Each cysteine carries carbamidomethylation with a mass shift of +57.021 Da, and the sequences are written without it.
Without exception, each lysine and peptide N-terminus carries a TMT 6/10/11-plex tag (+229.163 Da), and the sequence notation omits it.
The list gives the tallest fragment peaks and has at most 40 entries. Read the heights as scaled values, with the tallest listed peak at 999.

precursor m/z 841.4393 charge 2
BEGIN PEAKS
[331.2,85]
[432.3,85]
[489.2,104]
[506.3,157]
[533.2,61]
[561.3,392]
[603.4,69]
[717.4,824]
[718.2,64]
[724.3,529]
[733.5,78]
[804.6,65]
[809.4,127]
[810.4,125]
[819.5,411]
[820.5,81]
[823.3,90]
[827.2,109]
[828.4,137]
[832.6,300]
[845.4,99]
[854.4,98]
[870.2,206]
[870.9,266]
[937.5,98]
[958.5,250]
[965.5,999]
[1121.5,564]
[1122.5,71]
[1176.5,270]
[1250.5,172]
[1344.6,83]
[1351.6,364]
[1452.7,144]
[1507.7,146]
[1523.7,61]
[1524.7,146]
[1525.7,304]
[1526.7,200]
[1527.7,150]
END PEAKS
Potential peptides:
* TTEYLQPNPAYR | 0.99
Mods: only the fixed ones
Elemental formula: C73[13C]4H117N18[15N]O23
Calculated mass: 1680.8674 Da
Explained intensity: 76%
Backbone bonds with an ion: 9 of 11
Organism: Homo sapiens
Precursor neutral mass: 1680.864 Da
Residues whose order the peaks leave open: P7-N8, P9-A10
Peaks accounted for:
BEGIN PEAKS
[331.2,85] (b1)
[432.3,85] (b2)
[489.2,104] (y4-NH3)
[506.3,157] (y4)
[533.2,61] (a3)
[561.3,392] (b3)
[603.4,69] (y5-NH3)
[717.4,824] (y6)
[718.2,64] (y6 13C)
[724.3,529] (b4)
[733.5,78] (?)
[804.6,65] (?)
[809.4,127] (a5)
[810.4,125] (?)
[819.5,411] (b5-H2O)
[820.5,81] (b5-H2O 13C)
[823.3,90] (?)
[827.2,109] (?)
[828.4,137] (y7-NH3)
[832.6,300] (precursor-H2O++)
[845.4,99] (y7)
[854.4,98] (?)
[870.2,206] (?)
[870.9,266] (?)
[937.5,98] (a6)
[958.5,250] (y8)
[965.5,999] (b6)
[1121.5,564] (y9)
[1122.5,71] (y9 13C)
[1176.5,270] (b8)
[1250.5,172] (y10)
[1344.6,83] (b10)
[1351.6,364] (y11)
[1452.7,144] (?)
[1507.7,146] (b11)
[1523.7,61] (?)
[1524.7,146] (?)
[1525.7,304] (?)
[1526.7,200] (?)
[1527.7,150] (?)
END PEAKS

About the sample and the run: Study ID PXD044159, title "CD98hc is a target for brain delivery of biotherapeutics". Sampled organism(s): Homo sapiens. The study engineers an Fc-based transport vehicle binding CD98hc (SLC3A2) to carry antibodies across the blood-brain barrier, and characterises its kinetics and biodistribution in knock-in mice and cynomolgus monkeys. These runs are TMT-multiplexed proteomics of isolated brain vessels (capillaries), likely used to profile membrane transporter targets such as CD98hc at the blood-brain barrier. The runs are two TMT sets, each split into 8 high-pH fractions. Digestion of the proteins employed trypsin. Precursors were fragmented using CID; instrument: Orbitrap Fusion. Fragments were measured at unit resolution, so match them within 0.5 m/z.